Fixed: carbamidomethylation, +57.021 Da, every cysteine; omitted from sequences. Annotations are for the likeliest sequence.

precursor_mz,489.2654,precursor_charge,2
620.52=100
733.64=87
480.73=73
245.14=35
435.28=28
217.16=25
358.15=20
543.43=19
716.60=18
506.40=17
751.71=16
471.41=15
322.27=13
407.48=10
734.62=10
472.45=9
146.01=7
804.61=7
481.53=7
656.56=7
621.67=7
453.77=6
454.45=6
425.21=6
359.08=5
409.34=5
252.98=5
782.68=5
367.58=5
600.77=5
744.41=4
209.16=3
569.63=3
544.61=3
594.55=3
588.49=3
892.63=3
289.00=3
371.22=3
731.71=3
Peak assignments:
- 322.27: y2
- 435.28: y3
- 506.40: y4
- 620.52: y5
- 733.64: y6
- 367.58: y6++
- 245.14: b2
- 358.15: b3
- 543.43: b5
- 656.56: b6
- 716.60: y6-NH3
- 454.45: b4-H2O
- 217.16: a2
- 480.73: precursor-H2O++
- 359.08: b3 iso1
- 544.61: b5 iso1
- 621.67: y5 iso1
- 734.62: y6 iso1
Top hit: (+26)-AFLNAIM(ox)R
Confidence: moderate, 70%
Next best: anything else (very weak, 30%)

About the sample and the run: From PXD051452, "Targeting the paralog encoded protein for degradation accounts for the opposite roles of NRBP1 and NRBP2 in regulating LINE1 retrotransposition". Organism(s): Homo sapiens. Sample details: strain: MCF-7; material: cells; extract: immunoprecipitate, in-gel trypsin digest. For digestion, trypsin was used. Fragment m/z values are accurate only to about 0.5.